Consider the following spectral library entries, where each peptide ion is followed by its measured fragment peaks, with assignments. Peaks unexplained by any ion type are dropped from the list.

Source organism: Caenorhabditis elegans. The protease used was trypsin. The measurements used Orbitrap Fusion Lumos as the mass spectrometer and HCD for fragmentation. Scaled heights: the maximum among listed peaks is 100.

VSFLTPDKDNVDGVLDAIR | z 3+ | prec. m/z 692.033
120.081 65 immonium F
159.113 11 a2
175.120 18 y1
187.107 13 b2
316.168 46 b3-H2O
341.184 15 PDK internal
348.193 54 SFL internal
359.243 36 y3
474.267 21 y4
587.353 69 y5
657.853 13 y12 2+
743.445 77 y7
754.890 16 y14-H2O 2+
755.386 23 y14-NH3 2+
763.900 71 y14 2+
764.400 73 y14 2+ 13C
805.913 23 y15-NH3 2+
814.420 58 y15 2+
858.472 100 y8
871.457 20 b8-NH3
979.016 13 y18-H2O 2+
1071.558 24 y10
1117.540 25 b10
1186.605 26 y11
Conf.: almost certain, 99%

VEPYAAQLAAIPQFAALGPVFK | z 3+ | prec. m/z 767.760
120.081 10 immonium F
147.113 6 y1
198.124 7 PQ-CO internal
201.124 25 a2
226.119 53 PQ internal
229.119 17 b2
256.167 7 LAA internal
261.124 7 PY internal
294.183 16 y2
313.189 5 AQL internal
332.162 17 PYA internal
373.188 15 PQF internal
403.200 7 PYAA internal
444.226 12 PQFA internal
490.304 20 y4
515.261 13 PQFAA internal
530.305 6 y5-NH3
531.258 19 PYAAQ internal
547.327 47 y5
579.323 12 y11-NH3 2+
587.838 37 y11 2+
628.350 15 PQFAAL internal
631.311 10 b6
644.346 22 PYAAQL internal
660.410 24 y6
731.446 30 y7
759.374 15 b7
802.483 32 y8
872.456 14 b8
943.493 14 b9
949.553 54 y9
1014.528 24 b10
1028.573 6 y20-NH3 2+
1060.591 8 y10-NH3
1077.614 7 y10
1127.612 12 b11
1174.664 100 y11
Conf.: almost certain, 99%

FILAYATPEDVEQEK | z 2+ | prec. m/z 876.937
120.081 13 immonium F
129.102 8 y1-H2O
136.076 8 immonium Y
147.113 5 y1
207.113 5 AY-CO internal
233.166 62 a2
235.109 9 AY internal
261.161 65 b2
342.133 8 PED internal
348.195 11 LAY internal
374.246 37 b3
386.208 10 y3-H2O
387.190 14 y3-NH3
404.219 10 y3
417.285 6 a4
441.200 9 PEDV internal
445.282 12 b4
487.232 7 y8 2+
515.248 8 y4-H2O
533.261 16 y4
570.242 12 PEDVE internal
632.327 22 y5
747.353 17 y6
973.451 100 y8
1074.495 47 y9
1145.531 51 y10
1290.585 7 y11-H2O
1308.601 38 y11
1379.640 22 y12
1492.706 13 y13
Conf.: almost certain, 99%

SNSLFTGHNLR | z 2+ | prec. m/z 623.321
120.081 7 immonium F
175.120 16 y1
202.083 25 b2
271.105 32 b3-H2O
289.116 28 b3
522.785 18 y9 2+
539.308 10 y4
579.299 10 y5-NH3
596.333 40 y5
697.378 81 y6
827.422 15 y7-NH3
844.449 100 y7
957.525 17 y8
1044.573 27 y9
Conf.: almost certain, 99%

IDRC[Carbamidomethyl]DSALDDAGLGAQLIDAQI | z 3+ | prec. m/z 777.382
132.103 8 y1
159.077 15 SA internal
187.072 17 DA internal
200.104 26 AQ internal
228.135 7 GLG internal
229.120 14 b2
242.151 37 y2-H2O
243.135 26 y2-NH3
257.126 26 GAQ internal
260.163 14 y2
299.172 11 AGLG internal
313.189 9 y3-H2O
315.131 14 DAQ internal
357.178 7 DAGL internal
370.211 34 LGAQ internal
428.218 11 y4-H2O
541.302 15 y5-H2O
581.251 25 b10 2+
616.767 14 b11 2+
645.280 34 b12 2+
660.278 21 b5
701.820 10 b13 2+
721.324 8 b14-H2O 2+
730.330 15 b14 2+
747.313 10 b6
756.846 7 b15-H2O 2+
765.851 14 b15 2+
790.356 14 a7
800.331 8 b7-H2O
818.351 62 b7
820.874 8 b16-H2O 2+
829.882 12 b16 2+
886.417 14 b17 2+
931.433 25 b8
1046.464 37 b9
1161.489 48 b10
1232.530 26 b11
1271.537 10 b12-H2O
1289.547 100 b12
1402.633 26 b13
1459.650 7 b14
1530.692 18 b15
Conf.: almost certain, 99%

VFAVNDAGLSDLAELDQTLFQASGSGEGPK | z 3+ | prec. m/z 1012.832
120.081 10 immonium F
201.087 8 AE internal
219.149 16 a2
229.119 8 DL internal
244.167 13 y2
247.145 34 b2
276.134 10 FQ internal
301.188 46 y3
318.182 44 b3
357.178 7 LDQ internal
430.231 17 y4
487.253 20 y5
574.286 19 y6
631.308 50 y7
646.328 9 b6
700.337 19 b7-NH3
718.341 72 y8
771.371 11 y9-H2O
789.378 78 y9
899.429 14 y10-H2O
900.415 24 y10-NH3
917.437 46 y10
1064.505 100 y11
1089.516 24 b11
1177.586 47 y12
1202.597 12 b12
1278.635 33 y13
1389.684 14 y14-NH3
1406.684 7 y14
1407.693 9 y14 13C
1504.694 8 y15-NH3
1521.719 15 y15
Conf.: almost certain, 99%